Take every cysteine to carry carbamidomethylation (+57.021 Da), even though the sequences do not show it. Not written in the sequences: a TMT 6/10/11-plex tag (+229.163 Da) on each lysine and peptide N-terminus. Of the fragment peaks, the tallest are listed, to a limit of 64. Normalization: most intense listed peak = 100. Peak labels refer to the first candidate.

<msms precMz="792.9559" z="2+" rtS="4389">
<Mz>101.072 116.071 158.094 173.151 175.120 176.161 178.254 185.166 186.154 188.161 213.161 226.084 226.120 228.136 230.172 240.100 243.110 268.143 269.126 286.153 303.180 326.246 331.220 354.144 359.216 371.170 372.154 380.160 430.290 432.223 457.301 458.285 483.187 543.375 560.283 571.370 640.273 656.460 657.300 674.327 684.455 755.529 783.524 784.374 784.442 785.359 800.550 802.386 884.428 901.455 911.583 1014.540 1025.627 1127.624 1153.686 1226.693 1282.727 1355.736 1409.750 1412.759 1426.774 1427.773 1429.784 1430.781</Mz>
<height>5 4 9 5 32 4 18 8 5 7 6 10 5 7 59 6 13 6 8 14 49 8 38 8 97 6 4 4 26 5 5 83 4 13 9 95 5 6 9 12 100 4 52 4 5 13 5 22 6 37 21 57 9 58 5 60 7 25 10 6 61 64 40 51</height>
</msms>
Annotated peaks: 101.07 imm Q, 158.09 y1-NH3, 175.12 y1, 185.17 VI-CO internal, 213.16 VI internal, 228.14 VQ internal, 230.17 cleaved tag, 243.11 QN internal, 286.15 y2-NH3, 303.18 y2, 326.25 VIL internal, 331.22 a1, 354.14 NQE-H2O internal, 359.22 b1, 371.17 QNQ internal, 372.15 NQE internal, 430.29 a2, 432.22 y3, 458.29 b2, 543.38 a3, 560.28 y4, 571.37 b3, 656.46 a4, 657.30 y5-NH3, 674.33 y5, 684.46 b4, 755.53 a5, 783.52 b5, 784.37 y6-H2O, 784.44 p-NH3++, 785.36 y6-NH3, 802.39 y6, 884.43 y7-NH3, 901.46 y7, 911.58 b6, 1014.54 y8, 1025.63 b7, 1127.62 y9, 1153.69 b8, 1226.69 y10, 1282.73 b9
Proposed peptides:
1) EVILVQNQEQR (99%)
Modifications: only the fixed ones | Formula: C65[13C]4H118N19[15N]O22 | Calculated monoisotopic mass: 1583.8834 Da | Precursor mass error: +8.7 ppm | Intensity explained: 75% | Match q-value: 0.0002 | Organism: Desulfitobacterium hafniense | Precursor neutral mass: 1583.897 Da | Order not fixed by the main ion series: none

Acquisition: Sample source (organism): Desulfitobacterium hafniense DCB-2. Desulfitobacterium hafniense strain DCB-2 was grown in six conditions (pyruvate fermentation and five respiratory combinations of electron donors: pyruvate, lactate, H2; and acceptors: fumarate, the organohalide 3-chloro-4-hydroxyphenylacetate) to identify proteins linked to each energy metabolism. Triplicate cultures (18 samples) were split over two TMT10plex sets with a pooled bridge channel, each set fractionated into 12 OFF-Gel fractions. Conditions of this sample: strain: DCB-2; material: cells; extract: OFF-Gel peptide fraction; fraction: 02. Protein cleavage by trypsin. Acquisition: HCD on Orbitrap Fusion Lumos.